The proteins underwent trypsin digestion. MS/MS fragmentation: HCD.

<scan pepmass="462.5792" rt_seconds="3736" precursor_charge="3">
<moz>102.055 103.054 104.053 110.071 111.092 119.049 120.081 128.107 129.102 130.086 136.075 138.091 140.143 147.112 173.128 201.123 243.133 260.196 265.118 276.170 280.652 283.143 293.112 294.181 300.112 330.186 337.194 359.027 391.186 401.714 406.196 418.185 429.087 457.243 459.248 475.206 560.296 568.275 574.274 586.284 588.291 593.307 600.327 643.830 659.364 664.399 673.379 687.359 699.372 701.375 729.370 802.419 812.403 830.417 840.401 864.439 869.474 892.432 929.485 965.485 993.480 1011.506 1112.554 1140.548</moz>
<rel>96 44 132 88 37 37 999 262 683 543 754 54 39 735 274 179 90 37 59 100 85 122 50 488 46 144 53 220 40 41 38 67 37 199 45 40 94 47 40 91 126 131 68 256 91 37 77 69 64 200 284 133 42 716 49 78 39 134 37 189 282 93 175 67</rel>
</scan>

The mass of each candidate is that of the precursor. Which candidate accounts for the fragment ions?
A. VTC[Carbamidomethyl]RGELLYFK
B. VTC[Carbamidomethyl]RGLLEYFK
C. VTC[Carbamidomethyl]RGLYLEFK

Result: B, VTC[Carbamidomethyl]RGLLEYFK. Matching the b and y ions to the spectrum gives 9 for A, 12 for B and 9 for C.

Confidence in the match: very high, 99%
Peaks accounted for: 147.112: y(1), 294.181: y(2), 457.243: y(3), 586.284: y(4), 699.372: y(5), 869.474: y(7), 593.307: y(9)^2, 643.830: y(10)^2, 201.123: b(2), 574.274: b(5), 687.359: b(6), 929.485: b(8), 129.102: y(1)-H2O, 130.086: y(1)-NH3, 276.170: y(2)-H2O, 568.275: y(4)-H2O, 173.128: a(2), 659.364: a(6), 243.133: internal-LE, 265.118: internal-EY-CO, 293.112: internal-EY, 406.196: internal-LEY, 418.185: internal-TC[Carbamidomethyl]R, 475.206: internal-TC[Carbamidomethyl]RG, 102.055: E immonium, 120.081: F immonium, 136.075: Y immonium